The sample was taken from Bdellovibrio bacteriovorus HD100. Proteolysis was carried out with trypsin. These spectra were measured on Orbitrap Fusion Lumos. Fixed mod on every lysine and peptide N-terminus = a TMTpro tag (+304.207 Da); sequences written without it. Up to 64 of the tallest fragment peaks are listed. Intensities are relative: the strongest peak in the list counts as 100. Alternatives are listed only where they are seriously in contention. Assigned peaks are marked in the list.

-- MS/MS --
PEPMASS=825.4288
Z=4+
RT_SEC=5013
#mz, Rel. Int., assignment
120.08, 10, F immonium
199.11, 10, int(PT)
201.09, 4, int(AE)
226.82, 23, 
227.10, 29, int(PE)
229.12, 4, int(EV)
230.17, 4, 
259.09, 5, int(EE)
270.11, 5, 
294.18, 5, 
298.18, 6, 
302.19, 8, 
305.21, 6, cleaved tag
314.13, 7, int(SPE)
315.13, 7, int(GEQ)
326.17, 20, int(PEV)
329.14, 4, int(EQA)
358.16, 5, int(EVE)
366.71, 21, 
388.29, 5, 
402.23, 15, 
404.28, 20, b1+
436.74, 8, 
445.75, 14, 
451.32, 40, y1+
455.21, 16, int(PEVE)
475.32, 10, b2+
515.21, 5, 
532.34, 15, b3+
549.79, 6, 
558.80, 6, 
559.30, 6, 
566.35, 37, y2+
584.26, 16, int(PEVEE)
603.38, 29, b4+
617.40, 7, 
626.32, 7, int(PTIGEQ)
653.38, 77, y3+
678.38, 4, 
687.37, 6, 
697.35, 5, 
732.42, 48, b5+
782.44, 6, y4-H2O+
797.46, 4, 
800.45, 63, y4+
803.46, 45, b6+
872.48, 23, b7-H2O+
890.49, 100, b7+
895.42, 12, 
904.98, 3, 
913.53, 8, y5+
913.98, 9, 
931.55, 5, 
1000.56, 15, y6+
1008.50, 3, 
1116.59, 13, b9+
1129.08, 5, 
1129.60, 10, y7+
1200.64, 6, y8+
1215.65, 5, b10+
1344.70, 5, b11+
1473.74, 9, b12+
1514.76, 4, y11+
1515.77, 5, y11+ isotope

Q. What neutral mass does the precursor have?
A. Neutral mass: 3297.686 Da; formula: (m/z − 1.00728) × 4.

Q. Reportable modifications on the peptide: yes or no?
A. None.

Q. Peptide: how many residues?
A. A total of 26 residues.

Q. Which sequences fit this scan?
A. VAGAEASPEVEEPTIGEQAESLFSDK
Estimated confidence: 99%

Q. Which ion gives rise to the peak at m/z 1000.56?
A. That peak, m/z 1000.56, is y6+: the last 6 residues (SLFSDK), charge 1+.

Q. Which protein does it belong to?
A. Outer membrane protein beta-barrel domain-containing protein (Bd0101, Q6MRH9), residues 115 to 140.

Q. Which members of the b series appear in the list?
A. b1, b2, b3, b4, b5, b6, b7, b9, b10, b11 and b12.

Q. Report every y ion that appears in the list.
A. y1, y2, y3, y4, y5, y6, y7, y8 and y11.